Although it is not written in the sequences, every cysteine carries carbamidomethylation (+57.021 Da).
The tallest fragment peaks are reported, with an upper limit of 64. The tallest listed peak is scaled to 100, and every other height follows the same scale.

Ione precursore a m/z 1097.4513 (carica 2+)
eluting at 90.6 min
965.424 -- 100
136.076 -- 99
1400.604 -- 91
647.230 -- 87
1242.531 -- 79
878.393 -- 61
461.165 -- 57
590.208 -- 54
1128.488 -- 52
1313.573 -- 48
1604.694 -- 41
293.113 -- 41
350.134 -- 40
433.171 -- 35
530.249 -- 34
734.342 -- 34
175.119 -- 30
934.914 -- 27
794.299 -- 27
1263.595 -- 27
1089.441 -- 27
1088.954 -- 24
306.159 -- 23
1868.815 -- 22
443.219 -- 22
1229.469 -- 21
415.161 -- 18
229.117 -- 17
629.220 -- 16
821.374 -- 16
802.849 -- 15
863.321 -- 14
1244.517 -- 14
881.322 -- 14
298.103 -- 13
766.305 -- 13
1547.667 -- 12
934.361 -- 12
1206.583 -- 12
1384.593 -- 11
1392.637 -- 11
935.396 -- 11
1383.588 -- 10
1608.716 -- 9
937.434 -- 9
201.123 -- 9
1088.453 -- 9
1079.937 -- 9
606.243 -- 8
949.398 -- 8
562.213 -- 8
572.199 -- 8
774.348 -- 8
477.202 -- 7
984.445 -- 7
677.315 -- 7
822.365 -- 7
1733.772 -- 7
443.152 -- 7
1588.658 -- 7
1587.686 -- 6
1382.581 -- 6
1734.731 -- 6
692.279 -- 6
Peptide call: (pyro)-QGEYEGFSANYSGSGFSHMR
Conf.: 99%
Elemental formula: C95H128N26O33S | Mass error: +1.0 ppm | Matched intensity: 80% | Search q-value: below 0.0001 | Observed mass: 2192.888 Da | Order taken from the database: Q1-E3
Peak identities: 136.076 imm Y; 175.119 y1; 293.113 internal EY; 298.103 b3; 306.159 y2; 350.134 internal GEY; 433.171 a4; 443.152 b4-H2O; 443.219 y3; 461.165 b4; 530.249 y4; 562.213 a5; 572.199 b5-H2O; 590.208 b5; 629.220 b6-H2O; 647.230 b6; 677.315 y5; 734.342 y6; 766.305 a7; 794.299 b7; 802.849 y15++; 821.374 y7; 863.321 b8-H2O; 878.393 y8; 881.322 b8; 934.361 b9-H2O; 965.424 y9; 1088.453 precursor-H2O++; 1128.488 y10; 1229.469 b11; 1242.531 y11; 1313.573 y12; 1382.581 y13-H2O; 1383.588 y13-H2O isotope; 1384.593 y13-H2O 2nd isotope; 1400.604 y13; 1547.667 y14; 1604.694 y15

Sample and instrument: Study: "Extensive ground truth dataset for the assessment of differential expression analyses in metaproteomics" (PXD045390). Proteins were digested with trypsin. Instrument = Orbitrap Exploris 480; fragmentation = HCD.